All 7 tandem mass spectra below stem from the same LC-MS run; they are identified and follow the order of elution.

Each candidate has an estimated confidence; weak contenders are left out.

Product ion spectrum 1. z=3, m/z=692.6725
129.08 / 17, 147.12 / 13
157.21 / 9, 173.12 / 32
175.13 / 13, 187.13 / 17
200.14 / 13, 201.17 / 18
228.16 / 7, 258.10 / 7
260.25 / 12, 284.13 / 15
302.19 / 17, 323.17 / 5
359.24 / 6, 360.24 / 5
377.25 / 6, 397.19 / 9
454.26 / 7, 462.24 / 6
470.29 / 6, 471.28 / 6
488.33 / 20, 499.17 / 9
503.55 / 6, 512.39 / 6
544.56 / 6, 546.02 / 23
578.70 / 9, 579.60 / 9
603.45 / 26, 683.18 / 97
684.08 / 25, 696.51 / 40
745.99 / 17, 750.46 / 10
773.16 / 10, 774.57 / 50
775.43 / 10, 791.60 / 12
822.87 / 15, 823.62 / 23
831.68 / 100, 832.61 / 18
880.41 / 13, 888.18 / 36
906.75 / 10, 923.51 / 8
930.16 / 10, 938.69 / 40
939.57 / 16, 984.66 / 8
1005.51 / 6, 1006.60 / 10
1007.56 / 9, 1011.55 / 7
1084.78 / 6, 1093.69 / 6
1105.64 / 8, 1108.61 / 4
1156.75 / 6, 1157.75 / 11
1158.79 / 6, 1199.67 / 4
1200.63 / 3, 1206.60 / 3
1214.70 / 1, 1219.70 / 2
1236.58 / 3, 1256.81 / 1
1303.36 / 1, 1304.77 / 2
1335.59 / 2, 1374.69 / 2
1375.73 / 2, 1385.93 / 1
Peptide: SLTINGVADDDALAEERMR (prob. 99%)
Modifications: none; Chemical formula: C84H142N26O33S; Explained intensity: 47%; Organism: Homo sapiens; Order not shown by the fragments: S1-L2, A8-D9, A12-L13, A14-E16, R17-M18
Fragment ions:
y1-H2O 157.21
a2 173.12
y1 175.13
b2 201.17
b3-H2O 284.13
b3 302.19
y3 462.24
y8++ 488.33
b5-NH3 512.39
y9++ 546.02
y10++ 603.45
y12++ 696.51
y13++ 745.99
y14++ 774.57
y6 791.60
y15++ 831.68
y16++ 888.18
y17++ 938.69
y12-NH3 1374.69
y12-NH3 isotope 1375.73

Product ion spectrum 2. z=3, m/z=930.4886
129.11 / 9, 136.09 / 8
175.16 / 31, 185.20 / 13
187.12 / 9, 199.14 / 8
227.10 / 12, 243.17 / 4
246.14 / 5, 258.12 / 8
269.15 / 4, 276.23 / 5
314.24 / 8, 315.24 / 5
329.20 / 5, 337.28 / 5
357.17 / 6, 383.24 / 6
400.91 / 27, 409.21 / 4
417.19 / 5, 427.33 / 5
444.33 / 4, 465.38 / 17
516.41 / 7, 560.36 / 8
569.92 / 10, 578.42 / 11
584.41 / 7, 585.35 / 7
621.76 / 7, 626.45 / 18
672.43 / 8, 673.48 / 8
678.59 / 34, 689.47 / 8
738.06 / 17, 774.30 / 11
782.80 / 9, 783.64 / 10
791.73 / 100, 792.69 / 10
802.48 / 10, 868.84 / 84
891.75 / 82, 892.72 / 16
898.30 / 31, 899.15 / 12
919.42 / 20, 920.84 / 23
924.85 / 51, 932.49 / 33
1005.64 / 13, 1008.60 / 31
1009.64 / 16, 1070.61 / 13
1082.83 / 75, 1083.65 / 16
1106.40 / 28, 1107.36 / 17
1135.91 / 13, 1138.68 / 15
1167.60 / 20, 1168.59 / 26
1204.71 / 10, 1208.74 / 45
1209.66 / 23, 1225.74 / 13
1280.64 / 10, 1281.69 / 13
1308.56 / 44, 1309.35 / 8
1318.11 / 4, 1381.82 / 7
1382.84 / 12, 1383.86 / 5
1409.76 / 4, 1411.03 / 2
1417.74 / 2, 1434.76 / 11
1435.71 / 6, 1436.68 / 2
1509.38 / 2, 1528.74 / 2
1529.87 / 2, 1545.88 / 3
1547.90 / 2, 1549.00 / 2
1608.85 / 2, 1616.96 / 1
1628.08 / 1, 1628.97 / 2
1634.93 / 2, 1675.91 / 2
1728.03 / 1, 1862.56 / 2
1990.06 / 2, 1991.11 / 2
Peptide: GEAVLRPGLDAEPELSPEEQRVLER (prob. 99%)
Modifications: none; Chemical formula: C119H197N35O42; Explained intensity: 58%; Organism: Homo sapiens; Order not shown by the fragments: G1-E2, L5-R6, P7-G8, L9-D10, A11-E12, P13-E14, P17-E18, L23-E24
Fragment ions:
y1 175.16
b2 187.12
b3 258.12
a4 329.20
b4 357.17
y6++ 400.91
y3 417.19
y7++ 465.38
y4 516.41
y9++ 578.42
b6 626.45
y5 672.43
y11++ 678.59
y20+++ or b15++ 774.30
y13++ 791.73
y23+++ 868.84
y15++ 891.75
prec-H2O+++ 924.85
y17++ 1005.64
b10 1008.60
b10 isotope 1009.64
y19++ 1082.83
y9-NH3 1138.68
b12 1208.74
b12 isotope 1209.66
y10-NH3 1225.74
b24++ 1308.56
b14 1434.76
b14 isotope 1435.71
b15 1547.90
b15 isotope 1549.00
b16 1634.93
b19 1990.06
b19 isotope 1991.11

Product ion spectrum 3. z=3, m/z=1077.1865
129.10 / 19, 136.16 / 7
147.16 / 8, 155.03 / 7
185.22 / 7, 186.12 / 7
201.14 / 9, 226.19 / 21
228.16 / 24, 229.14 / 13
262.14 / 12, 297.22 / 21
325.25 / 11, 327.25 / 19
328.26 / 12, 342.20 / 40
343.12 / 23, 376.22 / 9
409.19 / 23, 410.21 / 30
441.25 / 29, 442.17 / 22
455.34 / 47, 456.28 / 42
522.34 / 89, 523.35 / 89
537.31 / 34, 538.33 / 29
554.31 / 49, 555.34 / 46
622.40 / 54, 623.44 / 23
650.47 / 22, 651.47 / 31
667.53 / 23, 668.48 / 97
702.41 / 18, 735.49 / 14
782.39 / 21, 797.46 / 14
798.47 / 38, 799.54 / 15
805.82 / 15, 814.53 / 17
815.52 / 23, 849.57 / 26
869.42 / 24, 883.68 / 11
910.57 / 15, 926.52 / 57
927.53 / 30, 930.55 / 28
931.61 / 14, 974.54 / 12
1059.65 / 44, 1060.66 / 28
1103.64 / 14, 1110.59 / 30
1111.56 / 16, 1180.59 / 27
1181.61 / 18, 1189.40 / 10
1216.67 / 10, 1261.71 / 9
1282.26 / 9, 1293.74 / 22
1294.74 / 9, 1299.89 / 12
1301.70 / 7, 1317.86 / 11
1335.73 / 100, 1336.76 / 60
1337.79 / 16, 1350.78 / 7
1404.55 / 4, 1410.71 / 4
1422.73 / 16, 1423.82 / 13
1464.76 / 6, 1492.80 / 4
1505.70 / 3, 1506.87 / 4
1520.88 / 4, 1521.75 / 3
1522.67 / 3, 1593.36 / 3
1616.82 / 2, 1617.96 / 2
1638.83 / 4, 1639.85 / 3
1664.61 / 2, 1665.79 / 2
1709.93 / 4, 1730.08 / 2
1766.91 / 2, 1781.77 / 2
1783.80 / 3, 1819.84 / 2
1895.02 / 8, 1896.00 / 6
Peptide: VMSNLVEHNGVLESEAGQPQALGSSGTCSSLK (prob. 90%)
Modifications: none; Chemical formula: C133H221N39O50S2; Explained intensity: 33%; Organism: Homo sapiens; Order not shown by the fragments: V1-H8, G10-V11, S14-E15, P19-Q20, A21-L22, S25-T27, C28-L31
Fragment ions:
y1-H2O 129.10
y1 147.16
y5 537.31
y14++ 668.48
y8 782.39
y9 869.42
b8 910.57
y10 926.52
y10 isotope 927.53
y23++ 1103.64
y12 1110.59
y12 isotope 1111.56
b11 1180.59
b11 isotope 1181.61
b12 1293.74
b12 isotope 1294.74
y14 1335.73
y14 isotope 1336.76
b13 1422.73
b13 isotope 1423.82
b14-NH3 1492.80
y16 1520.88
y16 isotope 1521.75
b15 1638.83
b15 isotope 1639.85
b16 1709.93
b17 1766.91
b18 1895.02
b18 isotope 1896.00

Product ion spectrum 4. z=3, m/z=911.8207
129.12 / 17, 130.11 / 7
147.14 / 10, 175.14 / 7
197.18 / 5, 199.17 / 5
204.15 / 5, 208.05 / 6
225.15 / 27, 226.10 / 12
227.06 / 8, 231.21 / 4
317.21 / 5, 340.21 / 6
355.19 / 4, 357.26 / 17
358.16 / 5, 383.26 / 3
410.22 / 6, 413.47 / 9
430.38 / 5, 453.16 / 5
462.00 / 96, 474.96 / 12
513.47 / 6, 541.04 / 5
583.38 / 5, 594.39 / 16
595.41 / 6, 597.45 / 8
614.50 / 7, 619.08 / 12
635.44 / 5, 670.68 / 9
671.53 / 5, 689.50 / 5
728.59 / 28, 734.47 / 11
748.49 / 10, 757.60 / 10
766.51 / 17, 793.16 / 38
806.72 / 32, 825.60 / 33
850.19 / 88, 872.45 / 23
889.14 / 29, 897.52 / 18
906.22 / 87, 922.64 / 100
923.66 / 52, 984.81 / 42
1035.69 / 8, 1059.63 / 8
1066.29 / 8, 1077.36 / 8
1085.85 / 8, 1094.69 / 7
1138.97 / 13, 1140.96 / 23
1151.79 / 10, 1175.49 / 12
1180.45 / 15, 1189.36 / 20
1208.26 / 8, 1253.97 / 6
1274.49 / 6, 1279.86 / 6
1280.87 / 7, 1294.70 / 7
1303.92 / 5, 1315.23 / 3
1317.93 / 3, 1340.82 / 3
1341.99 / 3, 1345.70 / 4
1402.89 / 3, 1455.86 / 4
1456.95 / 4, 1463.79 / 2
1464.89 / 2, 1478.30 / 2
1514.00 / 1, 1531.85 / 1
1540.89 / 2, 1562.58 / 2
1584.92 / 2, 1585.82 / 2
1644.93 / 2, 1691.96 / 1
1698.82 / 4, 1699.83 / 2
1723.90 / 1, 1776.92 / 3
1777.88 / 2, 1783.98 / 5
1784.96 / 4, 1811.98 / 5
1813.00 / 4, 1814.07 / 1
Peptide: VSFGGHLRPELFDENLPPNTPLKR (prob. 98%)
Modifications: none; Chemical formula: C124H193N35O35; Explained intensity: 51%; Organism: Homo sapiens; Order not shown by the fragments: F3-E10, P18-N19, P21-K23
Fragment ions:
y1 175.14
y7++ 413.47
b5-H2O 430.38
y8++ 462.00
y4 513.47
b10++ 541.04
b11++ or y5-NH3 597.45
y5 614.50
y6 or b13++ 728.59
b14++ 793.16
y7 825.60
b15++ or y22+++ 850.19
b16-H2O++ 897.52
prec-H2O+++ 906.22
y8 922.64
y8 isotope 923.66
y9 1035.69
y18-H2O++ 1066.29
y22++ 1274.49
y23++ 1317.93
b12 1340.82
b12 isotope 1341.99
b13 1455.86
b13 isotope 1456.95
y13 1540.89
b14 1584.92
b14 isotope 1585.82
b15 1698.82
b15 isotope 1699.83
b16 1811.98
b16 isotope 1813.00

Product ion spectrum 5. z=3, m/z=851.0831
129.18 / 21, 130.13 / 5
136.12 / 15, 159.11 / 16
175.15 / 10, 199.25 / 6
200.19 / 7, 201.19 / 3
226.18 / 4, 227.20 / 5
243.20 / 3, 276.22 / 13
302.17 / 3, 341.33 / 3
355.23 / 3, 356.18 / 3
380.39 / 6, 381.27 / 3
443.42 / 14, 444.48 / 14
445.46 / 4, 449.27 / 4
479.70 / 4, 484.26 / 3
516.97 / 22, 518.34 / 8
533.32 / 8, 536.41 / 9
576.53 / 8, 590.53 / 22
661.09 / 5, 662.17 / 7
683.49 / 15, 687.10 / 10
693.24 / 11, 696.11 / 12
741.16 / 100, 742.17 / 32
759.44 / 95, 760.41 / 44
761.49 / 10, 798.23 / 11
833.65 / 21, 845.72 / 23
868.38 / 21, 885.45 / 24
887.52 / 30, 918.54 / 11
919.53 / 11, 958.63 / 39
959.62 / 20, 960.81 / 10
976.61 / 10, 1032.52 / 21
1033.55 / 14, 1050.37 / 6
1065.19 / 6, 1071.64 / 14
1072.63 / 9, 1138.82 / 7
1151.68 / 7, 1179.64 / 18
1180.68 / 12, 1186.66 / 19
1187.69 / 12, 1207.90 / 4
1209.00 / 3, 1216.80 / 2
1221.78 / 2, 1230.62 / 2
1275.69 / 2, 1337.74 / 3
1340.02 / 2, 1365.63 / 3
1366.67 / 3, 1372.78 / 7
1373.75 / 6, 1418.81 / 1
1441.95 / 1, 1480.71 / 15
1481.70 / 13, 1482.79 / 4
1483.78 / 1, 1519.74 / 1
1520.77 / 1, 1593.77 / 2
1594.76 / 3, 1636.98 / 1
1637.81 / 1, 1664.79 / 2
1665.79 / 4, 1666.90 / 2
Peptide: HSREFLDFFWDIAKPEQETR (prob. 99%)
Modifications: none; Chemical formula: C117H167N31O34; Explained intensity: 64%; Organism: Homo sapiens; Order not shown by the fragments: S2-R3, E4-D7, P15-E16, Q17-E18
Fragment ions:
imm(W) 159.11
y1 175.15
y2 276.22
y6++ 380.39
b3 381.27
b7++ 443.42
y7++ 444.48
b8++ 516.97
y4 533.32
y9++ 536.41
b9++ 590.53
b10++ 683.49
y11++ 687.10
b11++ 741.16
y6 759.44
b7-NH3 868.38
b7 885.45
y7 887.52
y8 958.63
y8 isotope 959.62
b8 1032.52
b8 isotope 1033.55
b17-H2O++ 1065.19
y9 1071.64
y9 isotope 1072.63
b18++ 1138.82
b9 1179.64
b9 isotope 1180.68
y10 1186.66
y10 isotope 1187.69
y19++ 1207.90
b10 1365.63
y11 1372.78
y11 isotope 1373.75
b11 1480.71
b11 isotope 1481.70
y12 1519.74
y12 isotope 1520.77
b12 1593.77
b12 isotope 1594.76
b13 1664.79

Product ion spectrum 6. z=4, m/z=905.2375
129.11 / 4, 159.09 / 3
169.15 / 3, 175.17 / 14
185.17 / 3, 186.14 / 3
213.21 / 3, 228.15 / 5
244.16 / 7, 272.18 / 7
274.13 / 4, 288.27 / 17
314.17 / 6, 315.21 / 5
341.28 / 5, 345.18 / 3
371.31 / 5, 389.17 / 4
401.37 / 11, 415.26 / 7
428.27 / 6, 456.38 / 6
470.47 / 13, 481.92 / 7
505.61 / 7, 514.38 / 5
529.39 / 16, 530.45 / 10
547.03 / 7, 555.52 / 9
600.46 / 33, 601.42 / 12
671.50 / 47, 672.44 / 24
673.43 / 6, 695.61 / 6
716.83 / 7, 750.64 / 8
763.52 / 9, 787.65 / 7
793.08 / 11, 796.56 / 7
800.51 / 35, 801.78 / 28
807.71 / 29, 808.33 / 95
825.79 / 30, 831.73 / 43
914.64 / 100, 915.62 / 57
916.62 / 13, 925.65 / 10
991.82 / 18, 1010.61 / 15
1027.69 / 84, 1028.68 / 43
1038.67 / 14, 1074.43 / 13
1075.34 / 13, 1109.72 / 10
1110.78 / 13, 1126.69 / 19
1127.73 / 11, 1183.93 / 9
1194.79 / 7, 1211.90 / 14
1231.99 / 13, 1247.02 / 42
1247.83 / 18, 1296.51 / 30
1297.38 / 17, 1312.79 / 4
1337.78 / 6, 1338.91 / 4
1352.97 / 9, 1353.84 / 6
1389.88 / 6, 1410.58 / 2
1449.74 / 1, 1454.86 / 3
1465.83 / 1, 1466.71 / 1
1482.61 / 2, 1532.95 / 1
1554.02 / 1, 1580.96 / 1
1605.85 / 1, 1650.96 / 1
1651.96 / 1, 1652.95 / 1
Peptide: ANQTKEGLPVALDKHILGFDTGDAVLNEAAQILR (prob. 99%)
Modifications: none; Chemical formula: C159H261N45O51; Explained intensity: 59%; Organism: Homo sapiens; Order not shown by the fragments: A1-Q3, E6-P9, L12-D13, H15-D20, T21-G22, D23-A24
Fragment ions:
b2-NH3 169.15
y1 175.17
b5++ 272.18
y2 288.27
b3 314.17
y3 401.37
b4 415.26
b9++ 470.47
y9++ 514.38
y4 529.39
b11++ 555.52
y5 600.46
y5 isotope 601.42
y6 671.50
y7 800.51
b24+++ 831.73
y8 914.64
y8 isotope 915.62
y9-NH3 or a10 1010.61
y9 1027.69
y9 isotope 1028.68
b10 1038.67
b20++ 1074.43
b11 or y10-NH3 1109.72
y10 1126.69
y10 isotope 1127.73
a12 1194.79
b24++ 1247.02
b25++ 1296.51
y12 1312.79
b13 1337.78
b13 isotope 1338.91
b26++ 1352.97
b14 1465.83
b14 isotope 1466.71

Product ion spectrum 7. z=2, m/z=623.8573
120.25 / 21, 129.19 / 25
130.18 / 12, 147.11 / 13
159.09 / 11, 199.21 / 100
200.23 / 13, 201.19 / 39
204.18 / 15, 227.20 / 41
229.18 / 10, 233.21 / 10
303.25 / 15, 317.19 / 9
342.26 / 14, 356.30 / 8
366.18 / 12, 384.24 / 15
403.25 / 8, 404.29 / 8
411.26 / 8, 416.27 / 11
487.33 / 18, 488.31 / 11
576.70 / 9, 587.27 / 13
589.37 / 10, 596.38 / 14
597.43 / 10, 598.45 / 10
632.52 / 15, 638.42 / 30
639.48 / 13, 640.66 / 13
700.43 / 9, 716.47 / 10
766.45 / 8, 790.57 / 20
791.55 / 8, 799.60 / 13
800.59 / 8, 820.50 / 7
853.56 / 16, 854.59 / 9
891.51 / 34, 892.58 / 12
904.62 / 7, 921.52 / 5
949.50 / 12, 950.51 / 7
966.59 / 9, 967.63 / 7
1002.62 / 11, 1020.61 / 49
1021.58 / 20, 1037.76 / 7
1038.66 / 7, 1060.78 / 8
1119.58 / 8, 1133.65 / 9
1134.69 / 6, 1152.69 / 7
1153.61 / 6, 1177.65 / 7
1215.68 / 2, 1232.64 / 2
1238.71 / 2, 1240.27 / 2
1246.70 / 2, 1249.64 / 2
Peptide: LLETCSIALVGK (prob. 99%)
Modifications: none; Chemical formula: C55H99N13O17S; Explained intensity: 43%; Organism: Homo sapiens; Order not shown by the fragments: C5-I7
Fragment ions:
y1-H2O 129.19
y1 147.11
a2 199.21
y2 204.18
b2 227.20
y3 303.25
b3 356.30
y4 416.27
y5 487.33
y8 790.57
y8 isotope 791.55
y9 891.51
y9 isotope 892.58
y10 1020.61
y10 isotope 1021.58
y11 1133.65
y11 isotope 1134.69

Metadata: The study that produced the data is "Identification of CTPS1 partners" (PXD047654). This one is from Homo sapiens. The study asks which proteins associate with the CTP synthetase CTPS1. GFP-tagged CTPS1 or GFP alone was stably expressed in CTPS1-knockout HEK293T cells and pulled down with anti-GFP beads for interactor identification by LC-MS/MS, with four independent samples per bait. GFP-Trap agarose pull-down from NP-40 lysates, on-bead trypsin/LysC digestion, C18 StageTip desalting; nanoLC C18 (50 cm) 100 min gradient, Orbitrap Fusion, HCD with ion trap MS2, Sequest HT search. Conditions of this sample: strain: HEK293T; material: cells; extract: GFP-Trap immunoprecipitate, on-bead tryptic digest. Digestion: trypsin. Mass spectrometer Orbitrap Fusion, fragmentation HCD. MS2 resolution: low (0.5 m/z tolerance).